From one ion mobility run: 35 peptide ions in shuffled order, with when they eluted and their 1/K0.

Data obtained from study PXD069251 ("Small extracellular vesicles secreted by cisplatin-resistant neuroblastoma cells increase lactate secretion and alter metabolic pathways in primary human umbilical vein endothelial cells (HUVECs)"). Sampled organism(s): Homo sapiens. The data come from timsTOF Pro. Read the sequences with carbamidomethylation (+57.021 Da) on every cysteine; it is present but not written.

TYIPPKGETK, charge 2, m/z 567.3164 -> 1/K0 0.904, RT 9.5 min
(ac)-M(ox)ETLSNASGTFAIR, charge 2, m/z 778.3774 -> 1/K0 1.081, RT 38.0 min
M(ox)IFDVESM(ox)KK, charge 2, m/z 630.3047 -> 1/K0 0.914, RT 16.8 min
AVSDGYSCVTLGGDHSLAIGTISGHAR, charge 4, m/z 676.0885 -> 1/K0 0.940, RT 32.2 min
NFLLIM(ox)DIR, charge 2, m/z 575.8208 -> 1/K0 0.904, RT 43.1 min
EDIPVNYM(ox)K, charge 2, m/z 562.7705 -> 1/K0 0.856, RT 19.3 min
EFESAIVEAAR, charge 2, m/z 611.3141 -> 1/K0 0.883, RT 28.7 min
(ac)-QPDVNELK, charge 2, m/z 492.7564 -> 1/K0 0.841, RT 12.3 min
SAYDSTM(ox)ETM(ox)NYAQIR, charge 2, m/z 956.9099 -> 1/K0 1.093, RT 22.2 min
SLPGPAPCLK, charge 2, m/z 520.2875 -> 1/K0 0.825, RT 23.0 min
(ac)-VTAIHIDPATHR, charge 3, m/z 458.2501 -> 1/K0 0.757, RT 21.3 min
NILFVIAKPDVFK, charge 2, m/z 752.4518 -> 1/K0 1.045, RT 44.1 min
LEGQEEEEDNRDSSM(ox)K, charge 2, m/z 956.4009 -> 1/K0 1.105, RT 9.3 min
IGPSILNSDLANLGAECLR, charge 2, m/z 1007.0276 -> 1/K0 1.154, RT 47.9 min
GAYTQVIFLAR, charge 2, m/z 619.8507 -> 1/K0 0.917, RT 38.0 min
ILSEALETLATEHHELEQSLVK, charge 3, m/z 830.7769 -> 1/K0 1.006, RT 43.9 min
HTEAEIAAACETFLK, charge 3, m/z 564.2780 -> 1/K0 0.873, RT 30.5 min
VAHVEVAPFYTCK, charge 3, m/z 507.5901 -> 1/K0 0.791, RT 25.5 min
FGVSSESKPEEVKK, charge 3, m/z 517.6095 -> 1/K0 0.775, RT 10.7 min
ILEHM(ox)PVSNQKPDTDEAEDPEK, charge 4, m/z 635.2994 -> 1/K0 0.895, RT 14.6 min
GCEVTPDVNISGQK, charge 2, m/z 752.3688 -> 1/K0 0.992, RT 22.1 min
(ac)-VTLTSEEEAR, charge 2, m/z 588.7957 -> 1/K0 0.915, RT 20.0 min
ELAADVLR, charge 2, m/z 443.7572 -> 1/K0 0.840, RT 24.7 min
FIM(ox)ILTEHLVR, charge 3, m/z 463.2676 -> 1/K0 0.793, RT 36.9 min
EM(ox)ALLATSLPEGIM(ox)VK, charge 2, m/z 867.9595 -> 1/K0 1.082, RT 41.1 min
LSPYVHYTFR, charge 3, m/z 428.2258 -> 1/K0 0.788, RT 25.2 min
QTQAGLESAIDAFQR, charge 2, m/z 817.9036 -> 1/K0 1.038, RT 37.4 min
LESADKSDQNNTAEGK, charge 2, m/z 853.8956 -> 1/K0 1.037, RT 8.9 min
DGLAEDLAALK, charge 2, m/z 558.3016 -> 1/K0 0.872, RT 38.8 min
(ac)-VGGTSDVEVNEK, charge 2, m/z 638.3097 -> 1/K0 0.920, RT 16.7 min
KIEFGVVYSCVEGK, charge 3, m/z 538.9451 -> 1/K0 0.781, RT 31.0 min
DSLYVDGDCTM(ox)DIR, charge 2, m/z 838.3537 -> 1/K0 1.045, RT 26.7 min
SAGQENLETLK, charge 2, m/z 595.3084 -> 1/K0 0.894, RT 17.1 min
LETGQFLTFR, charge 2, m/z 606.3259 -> 1/K0 0.909, RT 37.5 min
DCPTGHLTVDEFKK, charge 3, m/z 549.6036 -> 1/K0 0.819, RT 20.1 min